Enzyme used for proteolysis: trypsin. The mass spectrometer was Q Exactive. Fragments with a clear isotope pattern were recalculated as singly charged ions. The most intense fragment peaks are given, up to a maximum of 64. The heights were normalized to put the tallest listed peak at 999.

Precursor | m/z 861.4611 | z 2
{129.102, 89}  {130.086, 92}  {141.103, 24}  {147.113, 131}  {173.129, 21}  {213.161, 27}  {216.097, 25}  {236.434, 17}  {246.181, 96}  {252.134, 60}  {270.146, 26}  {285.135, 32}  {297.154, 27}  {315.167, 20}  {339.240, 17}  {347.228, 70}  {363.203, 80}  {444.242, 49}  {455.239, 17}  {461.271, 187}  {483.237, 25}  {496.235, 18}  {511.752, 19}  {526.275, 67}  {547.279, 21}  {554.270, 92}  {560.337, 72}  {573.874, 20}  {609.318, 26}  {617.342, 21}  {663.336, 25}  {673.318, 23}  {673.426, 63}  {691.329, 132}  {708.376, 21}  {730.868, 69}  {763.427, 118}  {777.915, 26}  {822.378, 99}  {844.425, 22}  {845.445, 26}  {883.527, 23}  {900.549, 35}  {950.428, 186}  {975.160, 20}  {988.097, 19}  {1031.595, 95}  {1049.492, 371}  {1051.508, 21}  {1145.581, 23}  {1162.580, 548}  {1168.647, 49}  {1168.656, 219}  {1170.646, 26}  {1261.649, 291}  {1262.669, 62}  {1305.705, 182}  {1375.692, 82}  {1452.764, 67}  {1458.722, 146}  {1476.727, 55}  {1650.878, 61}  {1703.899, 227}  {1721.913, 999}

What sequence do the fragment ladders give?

With m/z 861.4611 and charge 2+, the precursor has a neutral mass of 1720.908 Da.

Starting from water plus a proton (19.018), the y series reads from the C-terminus:
y1 147.113: +128.095 = K
y2 246.181: +99.068 = V
y3 347.228: +101.047 = T
y4 461.271: +114.043 = N
y5 560.337: +99.066 = V
y6 673.426: +113.089 = L/I
y8 900.549: +227.123 = a gap (could be A + R, or L/I + N, or Q + V, in either order)
y9 1031.595: +131.046 = M
y10 1168.647: +137.052 = H
y11 1305.705: +137.058 = H
y12 1452.764: +147.059 = F
y14 1650.878: +198.114 = a gap (could be P + T, in either order)
Last y -> MH+ (whole peptide): 71.04 = A

Starting from a proton (1.007), the b series reads from the N-terminus:
b? 270.146: +269.139 = unidentified residues
b? 554.270: +284.124 = a gap (could be F + H, in either order)
b? 691.329: +137.059 = H
b? 822.378: +131.049 = M
b? 950.428: +128.050 = Q
b? 1049.492: +99.064 = V
b? 1162.580: +113.088 = L/I
b? 1261.649: +99.069 = V
b? 1375.692: +114.043 = N
b? 1476.727: +101.035 = T
Subtract the last b ion from the whole peptide (MH+, less water): 227.18 = a gap (could be K + V, in either order)

What the steps support is A<gap 198.114>FHHMQVLVNTVK; they leave the rest open. L stands for leucine or isoleucine, which have the same mass.

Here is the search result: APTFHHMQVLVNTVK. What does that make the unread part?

198.114 = PT (calculated 198.100)
Total: 1720.908 Da calculated, 1720.908 Da from the precursor.

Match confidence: confident, 99%
Assignments: parent 1721.913, b10 1162.580, b9 1049.492, b11 1261.649, y4 461.271, b8 950.428, y11 1305.705, b13-H2O 1458.722, b6 691.329, y1 147.113, b7 822.378, y2 246.181, y9 1031.595, b5 554.270, y1-NH3 130.086, y1-H2O 129.102, b12 1375.692, y5 560.337, y3 347.228, y12 1452.764, a5 526.275, y6 673.426, y14 1650.878, b3-H2O 252.134, b13 1476.727, y10 1168.647, y4-NH3 444.242, y8 900.549, int FH 285.135, int VL 213.161, int VNT-H2O 297.154, b3 270.146, int NT 216.097, a6 663.336, int PTFH 483.237, a2 141.103, y8-NH3 883.527, b6-H2O 673.318, int VNT 315.167, int HMQV 496.235